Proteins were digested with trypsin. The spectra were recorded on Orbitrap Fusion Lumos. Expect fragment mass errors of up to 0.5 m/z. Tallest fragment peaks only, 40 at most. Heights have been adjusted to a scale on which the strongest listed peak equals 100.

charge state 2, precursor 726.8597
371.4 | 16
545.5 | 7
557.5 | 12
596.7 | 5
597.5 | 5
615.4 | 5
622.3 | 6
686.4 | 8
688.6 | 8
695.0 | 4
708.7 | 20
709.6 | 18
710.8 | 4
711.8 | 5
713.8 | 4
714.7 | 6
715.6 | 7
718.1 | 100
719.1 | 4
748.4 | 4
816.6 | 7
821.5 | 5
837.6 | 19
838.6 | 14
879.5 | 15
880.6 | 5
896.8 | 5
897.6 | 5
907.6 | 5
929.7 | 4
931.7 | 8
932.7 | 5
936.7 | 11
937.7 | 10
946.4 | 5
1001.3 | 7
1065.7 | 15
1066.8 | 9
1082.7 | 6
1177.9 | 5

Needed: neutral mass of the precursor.
Using (m/z − 1.00728) × 2, the mass is 1451.705 Da.

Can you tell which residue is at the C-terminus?
Arginine, R.

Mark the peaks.
y3 = 371.4; y4 = 557.5; y5 = 688.6; y6 = 816.6; y7 = 929.7; y9 = 1177.9; b8 = 1082.7; b6-NH3 = 748.4; b7-NH3 = 879.5; b8-NH3 = 1065.7; precursor-H2O(2+) = 718.1; b7-NH3 13C = 880.6; b8-NH3 13C = 1066.8

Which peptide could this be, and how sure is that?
{"QFTM(ox)LQMWPVR": "99%"}